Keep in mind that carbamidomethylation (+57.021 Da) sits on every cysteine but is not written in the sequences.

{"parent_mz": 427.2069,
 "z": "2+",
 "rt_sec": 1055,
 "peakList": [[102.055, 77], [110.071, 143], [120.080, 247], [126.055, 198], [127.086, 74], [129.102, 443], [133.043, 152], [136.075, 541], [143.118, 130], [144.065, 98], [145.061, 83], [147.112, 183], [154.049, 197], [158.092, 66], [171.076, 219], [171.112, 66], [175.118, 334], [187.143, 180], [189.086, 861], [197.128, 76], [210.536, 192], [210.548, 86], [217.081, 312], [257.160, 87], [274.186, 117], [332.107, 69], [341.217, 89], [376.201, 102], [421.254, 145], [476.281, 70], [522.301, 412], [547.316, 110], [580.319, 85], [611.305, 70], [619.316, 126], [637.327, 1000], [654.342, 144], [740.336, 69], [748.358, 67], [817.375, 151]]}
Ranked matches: {"SEDTFVR": "99%"}
Chemical formula: C36H56N10O14 | Bond coverage: 5 of 6 | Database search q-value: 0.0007 | Residues the ladder does not order: S1-E2
Fragment annotation:
637.327 y5
189.086 a2
522.301 y4
175.118 y1
217.081 b2
120.080 imm(F)
421.254 y3
619.316 y5-H2O
274.186 y2
257.160 y2-NH3
102.055 imm(E)
332.107 b3
748.358 y6-H2O
158.092 y1-NH3

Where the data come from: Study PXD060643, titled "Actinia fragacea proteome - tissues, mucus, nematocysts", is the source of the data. The sample originates from Actinia fragacea. Conditions of this sample: extract: SDT buffer protein extract, trypsin digest. Protein digestion was performed with trypsin. The spectra were recorded on Q Exactive HF.